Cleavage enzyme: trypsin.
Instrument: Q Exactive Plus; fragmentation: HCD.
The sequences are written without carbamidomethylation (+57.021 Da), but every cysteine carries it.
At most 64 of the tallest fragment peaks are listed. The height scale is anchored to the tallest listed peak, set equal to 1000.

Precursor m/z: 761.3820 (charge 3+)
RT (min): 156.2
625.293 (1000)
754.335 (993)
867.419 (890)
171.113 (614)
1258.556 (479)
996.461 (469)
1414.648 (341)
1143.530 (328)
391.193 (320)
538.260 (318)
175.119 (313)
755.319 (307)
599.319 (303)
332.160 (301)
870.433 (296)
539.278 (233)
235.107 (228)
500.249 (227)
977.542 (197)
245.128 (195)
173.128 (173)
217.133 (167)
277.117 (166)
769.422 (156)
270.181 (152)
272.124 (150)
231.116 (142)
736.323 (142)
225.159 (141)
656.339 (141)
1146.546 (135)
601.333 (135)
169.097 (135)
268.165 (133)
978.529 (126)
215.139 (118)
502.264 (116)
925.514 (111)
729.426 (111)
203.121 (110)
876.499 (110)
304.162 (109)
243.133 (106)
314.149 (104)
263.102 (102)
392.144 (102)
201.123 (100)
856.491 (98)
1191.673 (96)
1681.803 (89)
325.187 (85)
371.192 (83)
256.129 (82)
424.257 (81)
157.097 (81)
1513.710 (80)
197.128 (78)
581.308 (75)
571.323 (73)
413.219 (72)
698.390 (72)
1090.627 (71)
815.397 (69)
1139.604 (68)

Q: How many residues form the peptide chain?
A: It has 21 residues.

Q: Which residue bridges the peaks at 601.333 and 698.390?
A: Gap of 97.057 observed, consistent with residue mass 97.053 for proline (P).

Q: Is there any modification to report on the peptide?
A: Negative.

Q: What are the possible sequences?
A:
1. VAVPFSPAVGVDFELESFSER 0.99

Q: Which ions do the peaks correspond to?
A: 157.097 = internal-VG, 169.097 = internal-PA, 171.113 = b2, 175.119 = y1, 197.128 = internal-VP, 215.139 = internal-EL-CO, 217.133 = internal-PF-CO, 235.107 = internal-FS, 243.133 = internal-EL, 245.128 = internal-PF, 256.129 = internal-SPA, 263.102 = internal-DF, 268.165 = internal-AVP, 270.181 = b3, 272.124 = internal-GVD, 277.117 = internal-FE, 304.162 = y2, 314.149 = internal-PFS-H2O, 325.187 = internal-PAVG, 332.160 = internal-PFS, 371.192 = internal-VGVD, 391.193 = y3, 392.144 = internal-DFE, 424.257 = internal-PAVGV, 500.249 = internal-PFSPA, 538.260 = y4, 539.278 = internal-PAVGVD, 599.319 = internal-PFSPAV, 601.333 = b6, 625.293 = y5, 698.390 = b7, 736.323 = y6-H2O, 754.335 = y6, 769.422 = b8, 867.419 = y7, 925.514 = b10, 996.461 = y8, 1139.604 = b12, 1143.530 = y9, 1258.556 = y10, 1414.648 = y12, 1513.710 = y13, 1681.803 = y15

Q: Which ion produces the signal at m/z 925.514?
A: The ion at m/z 925.514 is b10, corresponding to the first 10 residues (VAVPFSPAVG), charge 1+.